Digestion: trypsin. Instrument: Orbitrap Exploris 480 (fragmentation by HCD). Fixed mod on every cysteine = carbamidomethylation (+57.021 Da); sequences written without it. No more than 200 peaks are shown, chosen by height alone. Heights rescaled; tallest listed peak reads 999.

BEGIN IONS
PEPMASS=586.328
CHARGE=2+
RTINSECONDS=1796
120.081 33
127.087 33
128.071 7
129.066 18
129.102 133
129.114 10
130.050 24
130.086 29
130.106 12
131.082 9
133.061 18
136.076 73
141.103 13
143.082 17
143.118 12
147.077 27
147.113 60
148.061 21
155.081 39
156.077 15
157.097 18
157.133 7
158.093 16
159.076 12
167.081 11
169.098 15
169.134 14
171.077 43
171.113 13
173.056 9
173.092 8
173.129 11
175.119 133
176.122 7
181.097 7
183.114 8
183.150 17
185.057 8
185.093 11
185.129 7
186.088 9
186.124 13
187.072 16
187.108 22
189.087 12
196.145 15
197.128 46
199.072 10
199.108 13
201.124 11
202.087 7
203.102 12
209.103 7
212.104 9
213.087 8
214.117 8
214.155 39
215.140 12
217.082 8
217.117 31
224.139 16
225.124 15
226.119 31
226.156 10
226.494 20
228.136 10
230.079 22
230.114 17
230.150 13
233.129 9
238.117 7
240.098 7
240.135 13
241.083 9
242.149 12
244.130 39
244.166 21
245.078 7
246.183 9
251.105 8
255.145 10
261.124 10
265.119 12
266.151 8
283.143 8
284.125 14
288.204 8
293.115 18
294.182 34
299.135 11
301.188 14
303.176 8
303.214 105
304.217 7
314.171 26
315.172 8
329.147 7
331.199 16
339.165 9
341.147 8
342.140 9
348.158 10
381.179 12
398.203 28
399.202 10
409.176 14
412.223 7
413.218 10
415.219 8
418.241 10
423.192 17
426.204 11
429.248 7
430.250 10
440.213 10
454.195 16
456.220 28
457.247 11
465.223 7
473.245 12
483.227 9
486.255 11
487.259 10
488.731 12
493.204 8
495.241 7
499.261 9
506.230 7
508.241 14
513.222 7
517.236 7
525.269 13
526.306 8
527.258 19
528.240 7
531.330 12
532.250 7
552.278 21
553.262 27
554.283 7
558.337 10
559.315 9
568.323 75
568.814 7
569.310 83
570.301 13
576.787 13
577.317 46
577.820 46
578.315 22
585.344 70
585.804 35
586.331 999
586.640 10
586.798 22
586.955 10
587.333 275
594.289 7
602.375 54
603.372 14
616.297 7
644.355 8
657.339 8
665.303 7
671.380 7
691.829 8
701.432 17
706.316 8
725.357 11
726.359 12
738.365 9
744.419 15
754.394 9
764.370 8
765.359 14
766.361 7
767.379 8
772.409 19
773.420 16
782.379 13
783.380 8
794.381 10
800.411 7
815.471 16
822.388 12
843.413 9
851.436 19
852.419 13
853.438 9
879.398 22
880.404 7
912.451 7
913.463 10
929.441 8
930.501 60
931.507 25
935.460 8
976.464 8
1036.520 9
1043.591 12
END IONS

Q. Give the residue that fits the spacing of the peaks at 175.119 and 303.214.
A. Taking the difference yields 128.095, in agreement with lysine (K), residue mass 128.095.

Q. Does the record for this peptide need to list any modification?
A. No, nothing to report.

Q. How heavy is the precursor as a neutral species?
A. 1170.641 Da. Working: subtract the proton mass 1.00728 from the m/z, then multiply by 2.

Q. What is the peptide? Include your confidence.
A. QLDNVALDKR 99%

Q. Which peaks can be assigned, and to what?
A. 175.119 -> y1 | 303.214 -> y2 | 930.501 -> y8 | 577.317 -> precursor-H2O++ | 577.820 -> precursor-H2O++ 13C | 214.155 -> a2 | 553.262 -> b5-NH3 | 931.507 -> y8 13C | 552.278 -> b5-H2O | 851.436 -> b8-H2O | 701.432 -> y6 | 454.195 -> b4-NH3 | 158.093 -> y1-NH3 | 224.139 -> b2-H2O | 815.471 -> y7 | 225.124 -> b2-NH3 | 852.419 -> b8-NH3 | 242.149 -> b2 | 531.330 -> y4 | 1043.591 -> y9 | 457.247 -> y8-NH3++ | 418.241 -> y3 | 913.463 -> y8-NH3 | 129.114 -> imm(R) | 339.165 -> b3-H2O | 176.122 -> y1 13C | 304.217 -> y2 13C | 329.147 -> int(DNV)

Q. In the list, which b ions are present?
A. b2.

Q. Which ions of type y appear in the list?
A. y1, y2, y3, y4, y6, y7, y8 and y9.

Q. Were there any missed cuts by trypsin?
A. 1, after K9.